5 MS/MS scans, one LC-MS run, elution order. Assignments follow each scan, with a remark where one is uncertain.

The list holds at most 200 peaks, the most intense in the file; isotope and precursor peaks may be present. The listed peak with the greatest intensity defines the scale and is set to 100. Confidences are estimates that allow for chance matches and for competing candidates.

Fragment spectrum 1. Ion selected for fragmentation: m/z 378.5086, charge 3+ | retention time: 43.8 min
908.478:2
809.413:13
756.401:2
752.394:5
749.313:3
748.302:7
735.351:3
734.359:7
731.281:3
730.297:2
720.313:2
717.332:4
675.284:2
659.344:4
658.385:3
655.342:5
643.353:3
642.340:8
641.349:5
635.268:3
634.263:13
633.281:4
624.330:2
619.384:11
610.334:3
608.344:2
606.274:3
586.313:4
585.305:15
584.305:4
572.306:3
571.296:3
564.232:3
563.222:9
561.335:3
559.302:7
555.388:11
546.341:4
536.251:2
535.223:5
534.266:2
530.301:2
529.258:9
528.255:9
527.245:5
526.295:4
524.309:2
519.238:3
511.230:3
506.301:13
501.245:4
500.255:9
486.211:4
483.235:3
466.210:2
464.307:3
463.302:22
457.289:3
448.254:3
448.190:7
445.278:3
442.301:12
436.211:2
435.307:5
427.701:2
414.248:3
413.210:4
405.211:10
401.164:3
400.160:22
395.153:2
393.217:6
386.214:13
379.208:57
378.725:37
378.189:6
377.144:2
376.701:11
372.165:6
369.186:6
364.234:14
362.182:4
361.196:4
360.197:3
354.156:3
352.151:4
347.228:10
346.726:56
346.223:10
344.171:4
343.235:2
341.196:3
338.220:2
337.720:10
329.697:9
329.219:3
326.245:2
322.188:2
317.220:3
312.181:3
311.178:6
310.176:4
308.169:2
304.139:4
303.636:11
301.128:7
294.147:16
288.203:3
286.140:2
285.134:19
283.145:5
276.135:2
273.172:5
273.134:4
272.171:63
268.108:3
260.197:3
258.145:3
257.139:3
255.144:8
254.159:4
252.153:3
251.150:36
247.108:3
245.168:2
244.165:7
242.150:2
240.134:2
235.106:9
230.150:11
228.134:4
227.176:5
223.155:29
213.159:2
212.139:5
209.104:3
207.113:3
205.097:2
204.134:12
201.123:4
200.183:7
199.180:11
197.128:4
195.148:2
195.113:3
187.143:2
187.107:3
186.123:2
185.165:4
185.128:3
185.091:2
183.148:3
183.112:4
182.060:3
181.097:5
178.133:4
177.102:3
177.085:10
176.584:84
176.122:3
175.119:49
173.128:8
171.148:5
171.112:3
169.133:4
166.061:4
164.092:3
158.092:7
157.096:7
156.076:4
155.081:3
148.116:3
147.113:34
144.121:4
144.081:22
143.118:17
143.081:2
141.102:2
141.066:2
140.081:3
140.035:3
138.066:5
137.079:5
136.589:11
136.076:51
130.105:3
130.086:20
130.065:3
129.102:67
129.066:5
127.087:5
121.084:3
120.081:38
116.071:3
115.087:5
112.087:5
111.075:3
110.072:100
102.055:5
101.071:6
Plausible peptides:
#1 N(+0.98)FHYANNPR, confident
Chemical formula: C50H68N16O15
Theoretical neutral mass: 1132.5050 Da
Explained intensity: 29%
Ion assignments:
110.072	imm H
111.075	imm H 13C
112.087	imm R-NH3
120.081	imm F
121.084	imm F 13C
136.076	imm Y
136.589	y2^2+
137.079	imm Y 13C
158.092	y1-NH3
175.119	y1
176.122	y1 13C
235.106	a2
254.159	y2-H2O
255.144	y2-NH3
272.171	y2
273.172	y2 13C
369.186	y3-NH3
372.165	a3
386.214	y3
400.160	b3
401.164	b3 13C
427.701	y7-NH3^2+
436.211	y7^2+
483.235	y4-NH3
486.211	internal-HYAN
500.255	y4
519.238	internal-FHYA
563.222	b4
571.296	y5
634.263	b5
635.268	b5 13C
717.332	y6-NH3
720.313	a6
730.297	b6-H2O
731.281	b6-NH3
734.359	y6
748.302	b6

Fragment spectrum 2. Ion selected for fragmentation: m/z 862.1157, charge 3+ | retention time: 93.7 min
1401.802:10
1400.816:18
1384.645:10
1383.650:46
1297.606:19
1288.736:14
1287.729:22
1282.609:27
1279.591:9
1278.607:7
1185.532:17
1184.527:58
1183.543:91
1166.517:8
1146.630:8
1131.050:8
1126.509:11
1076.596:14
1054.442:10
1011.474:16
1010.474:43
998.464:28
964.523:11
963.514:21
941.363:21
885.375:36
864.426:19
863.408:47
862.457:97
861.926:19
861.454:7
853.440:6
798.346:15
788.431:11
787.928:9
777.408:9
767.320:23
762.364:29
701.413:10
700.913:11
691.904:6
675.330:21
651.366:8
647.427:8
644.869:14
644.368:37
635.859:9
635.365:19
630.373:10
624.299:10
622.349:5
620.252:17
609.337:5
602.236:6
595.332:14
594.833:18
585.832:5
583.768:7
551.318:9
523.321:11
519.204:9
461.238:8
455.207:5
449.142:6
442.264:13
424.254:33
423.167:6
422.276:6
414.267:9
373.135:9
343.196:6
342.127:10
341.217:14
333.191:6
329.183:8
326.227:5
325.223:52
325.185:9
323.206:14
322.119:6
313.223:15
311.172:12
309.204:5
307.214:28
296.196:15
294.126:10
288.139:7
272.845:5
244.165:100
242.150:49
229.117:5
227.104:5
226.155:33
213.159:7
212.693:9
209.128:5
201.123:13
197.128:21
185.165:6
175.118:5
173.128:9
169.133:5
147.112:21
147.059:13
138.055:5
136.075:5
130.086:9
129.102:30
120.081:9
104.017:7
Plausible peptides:
#1 KPVPPKPEDLSVIC(+71.04)FTSGTTGDPK, fairly confident
Chemical formula: C115H186N28O37S
Theoretical neutral mass: 2583.3254 Da
Explained intensity: 48%
Ion assignments:
120.081	imm F
129.102	y1-H2O
130.086	y1-NH3
147.112	y1
169.133	internal-PV-CO
173.128	internal-LS-CO
185.165	internal-VI-CO
197.128	internal-PV
201.123	internal-LS
209.128	b2-NH3
213.159	internal-VI
226.155	b2
227.104	internal-PE
229.117	internal-DL
244.165	y2
288.139	internal-IC(+71.04)
294.126	internal-C(+71.04)F-CO
307.214	b3-H2O
322.119	internal-C(+71.04)F
323.206	internal-PPK
325.223	b3
326.227	b3 13C
342.127	internal-PED
422.276	b4
423.167	internal-C(+71.04)FT
551.318	b10^2+
585.832	b11-H2O^2+
594.833	b11^2+
595.332	b11^2+ 13C
635.365	b12-H2O^2+
635.859	b12-NH3^2+
644.368	b12^2+
644.869	b12^2+ 13C
647.427	b6
675.330	y7
691.904	b13-H2O^2+
700.913	b13^2+
701.413	b13^2+ 13C
762.364	y8
787.928	b14^2+
788.431	b14^2+ 13C
1010.474	y10
1011.474	y10 13C
1166.517	y11-H2O
1184.527	y11
1185.532	y11 13C
1279.591	y12-H2O
1287.729	b12
1288.736	b12 13C
1297.606	y12
1400.816	b13

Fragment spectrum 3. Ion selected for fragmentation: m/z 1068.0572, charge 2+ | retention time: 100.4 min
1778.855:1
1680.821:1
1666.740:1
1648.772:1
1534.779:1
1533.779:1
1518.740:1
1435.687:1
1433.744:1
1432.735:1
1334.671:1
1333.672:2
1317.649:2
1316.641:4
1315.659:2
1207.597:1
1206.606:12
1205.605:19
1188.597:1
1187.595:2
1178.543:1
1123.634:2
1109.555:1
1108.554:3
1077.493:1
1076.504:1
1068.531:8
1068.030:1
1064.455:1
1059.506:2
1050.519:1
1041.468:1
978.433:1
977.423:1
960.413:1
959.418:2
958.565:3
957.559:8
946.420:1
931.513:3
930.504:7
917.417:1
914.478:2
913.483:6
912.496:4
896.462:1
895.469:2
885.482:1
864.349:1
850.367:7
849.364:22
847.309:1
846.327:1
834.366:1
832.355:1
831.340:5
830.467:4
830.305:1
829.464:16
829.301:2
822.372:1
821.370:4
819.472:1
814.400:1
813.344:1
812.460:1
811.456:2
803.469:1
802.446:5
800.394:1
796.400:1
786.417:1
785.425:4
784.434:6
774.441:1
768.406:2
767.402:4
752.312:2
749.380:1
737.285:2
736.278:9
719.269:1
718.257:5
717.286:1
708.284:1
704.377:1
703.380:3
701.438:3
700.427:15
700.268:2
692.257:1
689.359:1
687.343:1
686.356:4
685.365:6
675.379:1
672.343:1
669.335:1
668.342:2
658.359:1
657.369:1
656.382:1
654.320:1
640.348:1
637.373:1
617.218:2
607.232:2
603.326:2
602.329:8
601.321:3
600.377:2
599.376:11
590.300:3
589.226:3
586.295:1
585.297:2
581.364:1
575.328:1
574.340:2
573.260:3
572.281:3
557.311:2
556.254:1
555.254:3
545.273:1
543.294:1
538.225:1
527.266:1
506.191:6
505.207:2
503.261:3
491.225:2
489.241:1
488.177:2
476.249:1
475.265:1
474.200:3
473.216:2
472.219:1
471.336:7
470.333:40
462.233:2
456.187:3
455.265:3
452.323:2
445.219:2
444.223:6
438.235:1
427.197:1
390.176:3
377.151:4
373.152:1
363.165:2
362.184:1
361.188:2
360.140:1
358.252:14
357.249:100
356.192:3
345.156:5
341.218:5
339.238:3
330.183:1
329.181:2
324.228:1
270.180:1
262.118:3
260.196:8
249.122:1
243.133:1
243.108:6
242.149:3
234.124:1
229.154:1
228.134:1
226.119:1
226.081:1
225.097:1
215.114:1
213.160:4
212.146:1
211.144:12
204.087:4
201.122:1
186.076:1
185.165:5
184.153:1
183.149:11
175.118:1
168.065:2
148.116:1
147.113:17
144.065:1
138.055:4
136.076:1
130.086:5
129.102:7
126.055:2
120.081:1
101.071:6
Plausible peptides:
#1 VLQNFTVQPC(+47.98)KETEIPLK, fairly confident
Chemical formula: C94H155N23O31S
Theoretical neutral mass: 2134.0980 Da
Explained intensity: 71%
Ion assignments:
101.071	imm Q
120.081	imm F
129.102	y1-H2O
130.086	y1-NH3
147.113	y1
148.116	y1 13C
183.149	internal-IP-CO
184.153	internal-IP-CO 13C
185.165	a2
201.122	internal-TV
211.144	internal-IP
212.146	internal-IP 13C
213.160	b2
215.114	internal-QN-CO
226.119	internal-QP
228.134	internal-VQ
234.124	internal-NF-CO
242.149	internal-LQ
243.108	internal-QN
243.133	internal-EI
249.122	internal-FT
260.196	y2
262.118	internal-NF
324.228	internal-IPL
329.181	internal-TVQ
330.183	internal-TVQ 13C
339.238	y3-H2O
341.218	b3
345.156	internal-NFT-H2O
356.192	internal-LQN
357.249	y3
358.252	y3 13C
360.140	internal-ETE
363.165	internal-NFT
377.151	internal-PC(+47.98)K
390.176	internal-QNF
438.235	b4-NH3
452.323	y4-H2O
455.265	b4
462.233	internal-NFTV
470.333	y4
471.336	y4 13C
476.249	internal-FTVQ
491.225	internal-QNFT
503.261	internal-LQNF
505.207	internal-QPC(+47.98)K
506.191	internal-PC(+47.98)KE
581.364	y5-H2O
585.297	b5-NH3
599.376	y5
600.377	y5 13C
602.329	b5
675.379	a6
685.365	b6-H2O
686.356	b6-NH3
700.427	y6
703.380	b6
704.377	b6 13C
736.278	internal-PC(+47.98)KETE
737.285	internal-PC(+47.98)KETE 13C
767.402	y13^2+
784.434	b7-H2O
785.425	b7-NH3
802.446	b7
811.456	y7-H2O
812.460	y7-H2O 13C
829.464	y7
830.467	y7 13C
912.496	b8-H2O
913.483	b8-NH3
914.478	b8-NH3 13C
930.504	b8
931.513	b8 13C
957.559	y8
958.565	y8 13C
1108.554	y9
1109.555	y9 13C
1178.543	b10
1187.595	y10-H2O
1188.597	y10-H2O 13C
1205.605	y10
1206.606	y10 13C
1315.659	y11-H2O
1316.641	y11-NH3
1317.649	y11-NH3 13C
1333.672	y11
1334.671	y11 13C
1432.735	y12
1433.744	y12 13C
1435.687	b12
1533.779	y13
1534.779	y13 13C
1778.855	b15

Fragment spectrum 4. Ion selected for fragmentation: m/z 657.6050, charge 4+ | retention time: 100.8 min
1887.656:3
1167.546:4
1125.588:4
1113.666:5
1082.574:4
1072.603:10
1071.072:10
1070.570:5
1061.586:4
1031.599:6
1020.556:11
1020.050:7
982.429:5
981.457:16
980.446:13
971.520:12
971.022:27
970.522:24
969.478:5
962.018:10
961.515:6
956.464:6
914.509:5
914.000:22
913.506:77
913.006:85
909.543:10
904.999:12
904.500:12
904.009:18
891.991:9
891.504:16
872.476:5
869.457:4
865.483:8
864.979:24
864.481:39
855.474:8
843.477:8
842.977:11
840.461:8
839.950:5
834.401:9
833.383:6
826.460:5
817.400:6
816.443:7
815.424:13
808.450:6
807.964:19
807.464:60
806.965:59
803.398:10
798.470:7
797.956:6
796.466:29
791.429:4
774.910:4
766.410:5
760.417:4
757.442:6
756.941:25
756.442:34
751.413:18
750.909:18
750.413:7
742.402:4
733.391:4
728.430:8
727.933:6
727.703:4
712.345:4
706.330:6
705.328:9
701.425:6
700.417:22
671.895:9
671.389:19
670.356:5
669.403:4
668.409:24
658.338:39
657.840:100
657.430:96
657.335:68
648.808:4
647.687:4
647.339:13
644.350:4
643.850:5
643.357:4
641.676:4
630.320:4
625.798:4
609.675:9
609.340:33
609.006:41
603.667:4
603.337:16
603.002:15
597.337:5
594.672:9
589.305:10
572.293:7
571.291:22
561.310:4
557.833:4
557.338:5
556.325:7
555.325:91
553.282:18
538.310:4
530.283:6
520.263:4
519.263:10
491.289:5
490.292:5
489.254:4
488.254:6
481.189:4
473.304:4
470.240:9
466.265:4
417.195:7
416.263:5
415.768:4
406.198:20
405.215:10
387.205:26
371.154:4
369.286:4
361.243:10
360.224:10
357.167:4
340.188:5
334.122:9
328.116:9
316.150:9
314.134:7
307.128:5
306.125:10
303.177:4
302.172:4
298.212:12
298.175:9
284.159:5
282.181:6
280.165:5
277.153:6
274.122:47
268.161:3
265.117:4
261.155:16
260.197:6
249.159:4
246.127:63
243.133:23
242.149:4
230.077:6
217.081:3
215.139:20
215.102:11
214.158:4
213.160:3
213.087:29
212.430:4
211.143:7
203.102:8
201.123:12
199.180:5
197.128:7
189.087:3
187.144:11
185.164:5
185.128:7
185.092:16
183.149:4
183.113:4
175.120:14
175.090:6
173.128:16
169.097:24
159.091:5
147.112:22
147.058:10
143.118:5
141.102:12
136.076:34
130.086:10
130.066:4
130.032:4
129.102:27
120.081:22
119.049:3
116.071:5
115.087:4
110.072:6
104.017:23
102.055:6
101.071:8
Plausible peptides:
#1 C(+71.04)VLTTVDPDTGIIDRKEPLETLK, leaning
Ion assignments:
102.055	imm E
129.102	y1-H2O
130.086	y1-NH3
147.058	a1
147.112	y1
173.128	internal-TV-CO
183.113	internal-TV-H2O
183.149	internal-PL-CO
185.092	internal-DP-CO
185.164	internal-VL-CO
187.144	internal-LT-CO
189.087	internal-DT-CO
197.128	internal-LT-H2O
201.123	internal-TV
203.102	internal-TT
211.143	internal-PL
213.087	internal-DP
213.160	internal-VL
215.102	internal-VD
215.139	internal-LT
217.081	internal-DT
243.133	internal-LE
246.127	a2
260.197	y2
274.122	b2
284.159	internal-TTV-H2O
302.172	internal-TTV
314.134	internal-PDT
316.150	internal-TVD
328.116	internal-DPD
340.188	internal-EPL
361.243	y3
371.154	internal-PDTG
387.205	b3
417.195	internal-TTVD
470.240	b4-H2O
488.254	b4
489.254	b4 13C
490.292	y4
538.310	y14^3+
557.338	y9^2+
571.291	b5-H2O
572.293	b5-H2O 13C
589.305	b5
609.006	y16^3+
609.340	y16^3+ 13C
609.675	y16^3+ 13C2
647.339	y17^3+
670.356	b6-H2O
671.389	y11^2+
671.895	y11^2+ 13C
700.417	y6
701.425	y6 13C
727.933	y12^2+
728.430	y12^2+ 13C
756.442	y13^2+
756.941	y13^2+ 13C
757.442	y13^2+ 13C2
797.956	y14-H2O^2+
803.398	b7
806.965	y14^2+
807.464	y14^2+ 13C
807.964	y14^2+ 13C2
855.474	y15-H2O^2+
864.481	y15^2+
864.979	y15^2+ 13C
865.483	y15^2+ 13C2
904.009	y16-H2O^2+
904.500	y16-NH3^2+
904.999	y16-NH3^2+ 13C
913.006	y16^2+
913.506	y16^2+ 13C
914.000	y16^2+ 13C2
914.509	y16^2+ 13C3
961.515	y17-H2O^2+
962.018	y17-NH3^2+
970.522	y17^2+
971.022	y17^2+ 13C
971.520	y17^2+ 13C2
1020.050	y18^2+
1020.556	y18^2+ 13C
1070.570	y19^2+
1071.072	y19^2+ 13C
1113.666	y9

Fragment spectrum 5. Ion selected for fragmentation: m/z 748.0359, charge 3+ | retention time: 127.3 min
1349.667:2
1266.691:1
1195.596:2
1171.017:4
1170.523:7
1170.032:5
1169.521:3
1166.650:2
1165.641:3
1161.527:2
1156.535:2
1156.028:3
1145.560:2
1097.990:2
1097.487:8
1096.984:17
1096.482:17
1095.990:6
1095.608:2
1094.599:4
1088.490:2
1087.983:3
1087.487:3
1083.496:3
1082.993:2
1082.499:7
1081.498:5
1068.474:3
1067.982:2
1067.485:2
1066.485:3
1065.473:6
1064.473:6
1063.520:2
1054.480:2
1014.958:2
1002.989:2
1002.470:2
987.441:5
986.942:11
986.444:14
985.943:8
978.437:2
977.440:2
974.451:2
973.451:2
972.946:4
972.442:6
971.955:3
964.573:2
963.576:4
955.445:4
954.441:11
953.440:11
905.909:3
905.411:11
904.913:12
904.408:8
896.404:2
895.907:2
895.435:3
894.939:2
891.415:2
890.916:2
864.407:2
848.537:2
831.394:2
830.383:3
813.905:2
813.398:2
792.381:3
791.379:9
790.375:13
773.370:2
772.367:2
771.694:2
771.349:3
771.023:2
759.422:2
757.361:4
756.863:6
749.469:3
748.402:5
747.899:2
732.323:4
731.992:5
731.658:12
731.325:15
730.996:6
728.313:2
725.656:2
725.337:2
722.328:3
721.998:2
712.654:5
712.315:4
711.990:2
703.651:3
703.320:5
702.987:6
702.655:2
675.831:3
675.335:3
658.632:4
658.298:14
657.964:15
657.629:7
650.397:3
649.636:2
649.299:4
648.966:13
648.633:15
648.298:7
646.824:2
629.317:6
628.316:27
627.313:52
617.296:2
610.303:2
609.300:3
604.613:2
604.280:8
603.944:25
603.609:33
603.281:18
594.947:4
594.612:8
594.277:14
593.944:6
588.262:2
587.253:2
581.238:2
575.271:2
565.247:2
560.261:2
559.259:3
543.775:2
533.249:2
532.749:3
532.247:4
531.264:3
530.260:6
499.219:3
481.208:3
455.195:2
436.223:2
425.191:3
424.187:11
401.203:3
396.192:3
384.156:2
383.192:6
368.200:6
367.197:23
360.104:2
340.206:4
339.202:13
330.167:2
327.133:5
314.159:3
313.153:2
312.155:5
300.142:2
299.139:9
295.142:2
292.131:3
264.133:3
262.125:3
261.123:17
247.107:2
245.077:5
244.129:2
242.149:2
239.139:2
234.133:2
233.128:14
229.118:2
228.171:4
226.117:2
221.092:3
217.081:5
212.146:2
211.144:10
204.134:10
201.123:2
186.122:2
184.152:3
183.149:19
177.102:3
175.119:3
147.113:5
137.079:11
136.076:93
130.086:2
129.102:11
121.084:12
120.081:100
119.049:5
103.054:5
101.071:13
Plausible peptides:
#1 LPS(+27.99)QYLYGFGEAEHTAFKR, doubtful
#2 (+27.99)-LPSQYLYGFGEAEHTAFKR, doubtful
The doubt is over which residue is modified.
Ion assignments, assuming the first:
101.071	imm Q
120.081	imm F
121.084	imm F 13C
136.076	imm Y
137.079	imm Y 13C
175.119	y1
183.149	a2
184.152	a2 13C
211.144	b2
212.146	b2 13C
436.223	b4-H2O
617.296	b5
646.824	y11^2+
675.335	y12^2+
675.831	y12^2+ 13C
756.863	y13^2+
757.361	y13^2+ 13C
759.422	y6
894.939	y15^2+
895.435	y15^2+ 13C
1145.560	y10
1349.667	y12

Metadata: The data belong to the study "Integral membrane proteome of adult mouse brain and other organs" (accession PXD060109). The sample was obtained from Mus musculus. The sample: genotype: wild type; material: intestine; extract: integral membrane fraction (carbonate-extracted); time: adult. Digest: trypsin.